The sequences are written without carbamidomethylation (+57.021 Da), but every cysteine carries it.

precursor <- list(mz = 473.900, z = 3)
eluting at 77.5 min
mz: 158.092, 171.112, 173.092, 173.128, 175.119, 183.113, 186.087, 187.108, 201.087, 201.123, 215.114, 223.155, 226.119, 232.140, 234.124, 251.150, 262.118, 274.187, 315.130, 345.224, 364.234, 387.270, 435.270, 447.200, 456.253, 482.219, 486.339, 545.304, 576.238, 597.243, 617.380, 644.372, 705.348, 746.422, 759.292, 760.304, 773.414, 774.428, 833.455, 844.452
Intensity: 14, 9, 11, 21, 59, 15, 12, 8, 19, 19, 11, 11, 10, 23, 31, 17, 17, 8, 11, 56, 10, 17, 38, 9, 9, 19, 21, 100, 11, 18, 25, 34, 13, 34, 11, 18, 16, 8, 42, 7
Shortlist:
* NFGQEAEVAEIGR (confidence 99%)
Elemental formula: C60H94N18O22
Matched intensity: 56%
Backbone bonds with an ion: 9 of 12
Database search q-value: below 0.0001
Protein match: ATP synthase subunit alpha (atpA, Q5LNN9)
Location: 18-30
Taxon: Ruegeria pomeroyi
Observed mass: 1418.678 Da
Order not fixed by the main ion series: N1-F2, G3-Q4, A9-E10
Matched peaks: y1-NH3 158.092; int VA 171.112; int EA-CO 173.092; y1 175.119; int GQ 186.087; int EA 201.087; y2-NH3 215.114; y2 232.140; a2 234.124; b2 262.118; int GQE 315.130; y3 345.224; b4 447.200; y4-H2O 456.253; y5 545.304; b5 576.238; y6 644.372; b7-NH3 759.292; y7 773.414; y8 844.452

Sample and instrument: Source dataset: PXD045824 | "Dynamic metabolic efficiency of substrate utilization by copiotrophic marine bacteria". Species in the dataset: Alteromonas macleodii and Ruegeria pomeroyi DSS-3. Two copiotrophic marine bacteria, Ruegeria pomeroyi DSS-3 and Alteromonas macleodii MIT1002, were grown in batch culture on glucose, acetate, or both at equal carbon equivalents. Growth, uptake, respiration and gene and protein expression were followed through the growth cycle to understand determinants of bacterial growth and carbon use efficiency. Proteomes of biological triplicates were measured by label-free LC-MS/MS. Recorded for this sample: strain: DSS-3; material: cells; medium: acetate. The enzyme used for digestion was trypsin. Instrument = Orbitrap Fusion.